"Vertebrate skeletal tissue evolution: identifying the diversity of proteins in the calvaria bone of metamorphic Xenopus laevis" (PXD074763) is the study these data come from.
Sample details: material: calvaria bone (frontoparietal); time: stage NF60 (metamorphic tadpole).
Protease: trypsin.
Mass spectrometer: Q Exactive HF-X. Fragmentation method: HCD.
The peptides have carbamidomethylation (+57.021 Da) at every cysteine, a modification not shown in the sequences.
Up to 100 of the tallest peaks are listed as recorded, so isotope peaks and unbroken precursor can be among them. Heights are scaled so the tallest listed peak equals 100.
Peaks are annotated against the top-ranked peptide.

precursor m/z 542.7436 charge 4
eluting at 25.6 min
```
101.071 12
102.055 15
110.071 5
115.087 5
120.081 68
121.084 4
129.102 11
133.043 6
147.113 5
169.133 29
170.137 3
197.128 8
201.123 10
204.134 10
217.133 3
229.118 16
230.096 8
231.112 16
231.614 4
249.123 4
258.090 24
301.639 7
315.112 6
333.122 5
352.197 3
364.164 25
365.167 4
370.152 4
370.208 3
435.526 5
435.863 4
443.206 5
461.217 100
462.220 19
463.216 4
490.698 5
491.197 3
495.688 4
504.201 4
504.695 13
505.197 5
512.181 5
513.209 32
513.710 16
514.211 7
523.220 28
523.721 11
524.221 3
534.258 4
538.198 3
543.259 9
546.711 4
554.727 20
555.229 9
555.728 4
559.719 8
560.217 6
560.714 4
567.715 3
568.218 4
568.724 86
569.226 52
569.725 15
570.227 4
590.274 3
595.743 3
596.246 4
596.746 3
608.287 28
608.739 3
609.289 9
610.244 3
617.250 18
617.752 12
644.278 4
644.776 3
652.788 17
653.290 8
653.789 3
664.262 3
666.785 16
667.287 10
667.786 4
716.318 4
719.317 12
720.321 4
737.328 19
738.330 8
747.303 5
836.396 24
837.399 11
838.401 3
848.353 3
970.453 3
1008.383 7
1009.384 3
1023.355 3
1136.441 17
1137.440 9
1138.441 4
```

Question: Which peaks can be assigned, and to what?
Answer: 147.113 -> y1 +K, 204.134 -> y2 +G, 364.164 -> y3 +C, 461.217 -> y4 +P, 231.112 -> y4²⁺, 608.287 -> y5 +F, 737.328 -> y6 +E, 836.396 -> y7 +V, 229.118 -> b2 +LD, 610.244 -> b5 +EDH, 747.303 -> b6 +H, 848.353 -> b7 +T, 1008.383 -> b8 +C, 504.695 -> b8²⁺, 1136.441 -> b9 +Q, 568.724 -> b9²⁺, 617.250 -> b10²⁺ +P, 666.785 -> b11²⁺ +V, 716.318 -> b12²⁺ +V, 129.102 -> y1-H2O, 443.206 -> y4-H2O, 719.317 -> y6-H2O, 495.688 -> b8-H2O²⁺, 559.719 -> b9-H2O²⁺, 608.739 -> b10-NH3²⁺, 201.123 -> a2, 169.133 -> int(PV-CO), 197.128 -> int(PV), 230.096 -> int(PC-CO), 258.090 -> int(PC), 315.112 -> int(PCG), 491.197 -> int(DHHT), 101.071 -> immonium Q, 102.055 -> immonium E, 110.071 -> immonium H, 120.081 -> immonium F, 133.043 -> immonium C(cam), 121.084 -> immonium F iso1, 170.137 -> int(PV-CO) iso1, 231.614 -> y4²⁺ iso1, 365.167 -> y3 iso1, 462.220 -> y4 iso1, 505.197 -> b8²⁺ iso1, 560.217 -> b9-H2O²⁺ iso1, 560.714 -> b9-H2O²⁺ iso2, 569.226 -> b9²⁺ iso1, 569.725 -> b9²⁺ iso2, 570.227 -> b9²⁺ iso3, 609.289 -> y5 iso1, 617.752 -> b10²⁺ iso1, 667.287 -> b11²⁺ iso1, 667.786 -> b11²⁺ iso2, 720.321 -> y6-H2O iso1, 738.330 -> y6 iso1, 837.399 -> y7 iso1, 838.401 -> y7 iso2, 1009.384 -> b8 iso1, 1137.440 -> b9 iso1, 1138.441 -> b9 iso2

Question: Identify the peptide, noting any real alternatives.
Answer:
1) LDEDHHTCQPVVEFPCGK	99%

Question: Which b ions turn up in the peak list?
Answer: b2, b5, b6, b7, b8, b9, b10, b11 and b12.

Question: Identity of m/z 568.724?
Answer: Peak m/z 568.724 -> b9²⁺: the first 9 residues (LDEDHHTCQ), charge 2+.